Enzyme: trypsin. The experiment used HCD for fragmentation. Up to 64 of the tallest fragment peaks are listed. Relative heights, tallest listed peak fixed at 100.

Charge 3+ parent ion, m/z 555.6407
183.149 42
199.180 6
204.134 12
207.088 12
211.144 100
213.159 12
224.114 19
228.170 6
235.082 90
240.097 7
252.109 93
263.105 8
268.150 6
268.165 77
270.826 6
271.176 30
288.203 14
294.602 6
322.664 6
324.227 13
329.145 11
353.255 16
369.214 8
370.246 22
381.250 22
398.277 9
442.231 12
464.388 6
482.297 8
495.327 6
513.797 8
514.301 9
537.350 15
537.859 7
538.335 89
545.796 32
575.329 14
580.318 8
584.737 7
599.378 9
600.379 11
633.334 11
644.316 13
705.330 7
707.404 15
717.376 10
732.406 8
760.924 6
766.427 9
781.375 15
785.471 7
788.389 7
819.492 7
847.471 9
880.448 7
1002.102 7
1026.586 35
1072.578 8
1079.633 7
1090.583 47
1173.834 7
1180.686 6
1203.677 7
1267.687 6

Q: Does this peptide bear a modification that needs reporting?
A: Yes. To be listed: oxidation on M12.

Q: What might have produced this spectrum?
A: NHPLIPLVHHGM(ox)VGK (98%)

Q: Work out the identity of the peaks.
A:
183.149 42 ?
199.180 6 ?
204.134 12 y2
207.088 12 ?
211.144 100 ?
213.159 12 ?
224.114 19 a2
228.170 6 ?
235.082 90 b2-NH3
240.097 7 ?
252.109 93 b2
263.105 8 ?
268.150 6 ?
268.165 77 ?
270.826 6 ?
271.176 30 ?
288.203 14 ?
294.602 6 ?
322.664 6 y6++
324.227 13 internal PLI
329.145 11 ?
353.255 16 ?
369.214 8 ?
370.246 22 ?
381.250 22 ?
398.277 9 ?
442.231 12 ?
464.388 6 ?
482.297 8 ?
495.327 6 ?
513.797 8 y10-CH4SO++
514.301 9 y10-CH4SO++ isotope
537.350 15 ?
537.859 7 ?
538.335 89 ?
545.796 32 y10++
575.329 14 b5
580.318 8 y6-CH4SO
584.737 7 ?
599.378 9 ?
600.379 11 ?
633.334 11 ?
644.316 13 y6
705.330 7 ?
707.404 15 y13++
717.376 10 y7-CH4SO
732.406 8 ?
760.924 6 ?
766.427 9 ?
781.375 15 y7
785.471 7 b7
788.389 7 ?
819.492 7 ?
847.471 9 ?
880.448 7 y8
1002.102 7 ?
1026.586 35 y10-CH4SO
1072.578 8 ?
1079.633 7 ?
1090.583 47 y10
1173.834 7 ?
1180.686 6 ?
1203.677 7 y11
1267.687 6 ?

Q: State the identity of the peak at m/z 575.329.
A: That's b5 at m/z 575.329, in other words the first 5 residues (NHPLI), charge 1+.